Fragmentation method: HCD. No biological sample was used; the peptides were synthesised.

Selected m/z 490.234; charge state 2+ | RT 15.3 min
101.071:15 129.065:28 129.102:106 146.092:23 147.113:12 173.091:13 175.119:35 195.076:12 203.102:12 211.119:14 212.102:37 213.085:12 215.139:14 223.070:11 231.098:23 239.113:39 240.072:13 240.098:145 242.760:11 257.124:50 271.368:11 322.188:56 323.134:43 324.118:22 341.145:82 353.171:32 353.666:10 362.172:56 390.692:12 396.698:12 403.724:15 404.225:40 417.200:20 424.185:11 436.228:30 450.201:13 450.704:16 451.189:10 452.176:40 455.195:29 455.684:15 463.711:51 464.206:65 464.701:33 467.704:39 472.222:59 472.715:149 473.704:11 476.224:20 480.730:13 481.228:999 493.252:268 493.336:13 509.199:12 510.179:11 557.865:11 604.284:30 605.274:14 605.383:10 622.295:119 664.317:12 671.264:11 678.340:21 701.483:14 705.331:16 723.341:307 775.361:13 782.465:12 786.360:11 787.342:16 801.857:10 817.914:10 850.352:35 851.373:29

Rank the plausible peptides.
QQTEGNFR, probability 99%

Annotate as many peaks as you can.
a1+ 101.071 | y1+ 175.119 | internal TE-CO 203.102 | internal TE-H2O 213.085 | internal TE 231.098 | b2-H2O+ 239.113 | b2-NH3+ 240.098 | b2+ 257.124 | y2+ 322.188 | b3-NH3+ 341.145 | y6-H2O++ 353.171 | y6-NH3++ 353.666 | y6++ 362.172 | y7-H2O++ 417.200 | y3+ 436.228 | y4-NH3+ 476.224 | precursor-H2O++ 481.228 | y4+ 493.252 | y5-H2O+ 604.284 | y5-NH3+ 605.274 | y5+ 622.295 | y6-H2O+ 705.331 | y6+ 723.341 | b7-H2O+ 787.342